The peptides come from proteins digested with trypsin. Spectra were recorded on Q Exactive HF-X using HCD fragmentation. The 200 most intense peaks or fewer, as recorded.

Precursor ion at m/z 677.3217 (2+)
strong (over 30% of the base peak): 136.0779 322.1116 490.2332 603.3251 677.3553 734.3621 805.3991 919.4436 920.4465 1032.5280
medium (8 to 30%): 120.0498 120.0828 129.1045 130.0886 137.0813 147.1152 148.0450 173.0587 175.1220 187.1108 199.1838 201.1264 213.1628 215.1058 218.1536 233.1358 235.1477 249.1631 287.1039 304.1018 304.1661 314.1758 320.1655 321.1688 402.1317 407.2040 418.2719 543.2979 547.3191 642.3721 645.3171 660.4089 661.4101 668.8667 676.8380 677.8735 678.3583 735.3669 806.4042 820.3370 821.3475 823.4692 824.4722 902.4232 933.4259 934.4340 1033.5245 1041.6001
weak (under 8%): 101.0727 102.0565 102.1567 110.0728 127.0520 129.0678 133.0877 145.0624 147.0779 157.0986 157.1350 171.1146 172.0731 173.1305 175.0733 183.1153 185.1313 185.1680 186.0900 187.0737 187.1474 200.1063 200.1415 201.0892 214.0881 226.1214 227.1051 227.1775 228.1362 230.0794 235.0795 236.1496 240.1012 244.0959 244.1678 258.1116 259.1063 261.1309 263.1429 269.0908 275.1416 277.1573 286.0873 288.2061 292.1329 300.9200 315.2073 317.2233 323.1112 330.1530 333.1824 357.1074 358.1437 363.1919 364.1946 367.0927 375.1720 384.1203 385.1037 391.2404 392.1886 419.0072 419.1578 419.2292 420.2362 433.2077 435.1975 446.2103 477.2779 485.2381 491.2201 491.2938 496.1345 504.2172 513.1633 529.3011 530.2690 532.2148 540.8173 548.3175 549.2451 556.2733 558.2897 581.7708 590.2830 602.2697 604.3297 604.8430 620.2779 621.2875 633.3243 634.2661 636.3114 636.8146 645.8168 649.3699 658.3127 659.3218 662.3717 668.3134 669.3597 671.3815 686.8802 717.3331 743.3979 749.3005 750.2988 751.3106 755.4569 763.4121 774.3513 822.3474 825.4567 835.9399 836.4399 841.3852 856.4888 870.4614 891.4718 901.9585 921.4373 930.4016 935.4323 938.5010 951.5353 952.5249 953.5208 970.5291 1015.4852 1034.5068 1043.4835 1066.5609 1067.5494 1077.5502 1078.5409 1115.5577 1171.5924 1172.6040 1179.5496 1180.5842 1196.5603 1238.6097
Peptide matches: {"SSM(ox)INAMLGEER": "99%"}
Modifications: oxidation on M3
Elemental formula: C53H92N16O21S2
Monoisotopic mass: 1352.6064 Da
Error: +16.5 ppm
Intensity explained: 34%
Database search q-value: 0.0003
Organism: Brochothrix thermosphacta
Peak assignments:
  102.0565 Imm-E
  147.0779 a2
  175.0733 b2
  175.1220 y1
  258.1116 b3-CH4SO
  304.1018 b3-H2O
  304.1661 y2
  322.1116 b3
  375.1720 int. M(ox)IN
  407.2040 a4
  433.2077 y3
  435.1975 b4
  446.2103 int. M(ox)INA
  490.2332 y4
  532.2148 b5-NH3
  549.2451 b5
  558.2897 y10-CH4SO++
  581.7708 y10-NH3++
  590.2830 y10++
  602.2697 b6-H2O
  620.2779 b6
  645.3171 p-CH4SO++
  645.8168 p-CH4SO++ 13C
  668.3134 p-H2O++
  717.3331 y6-NH3
  734.3621 y6
  735.3669 y6 13C
  805.3991 y7
  806.4042 y7 13C
  902.4232 y8-NH3
  919.4436 y8
  920.4465 y8 13C
  921.4373 b9
  1032.5280 y9
  1033.5245 y9 13C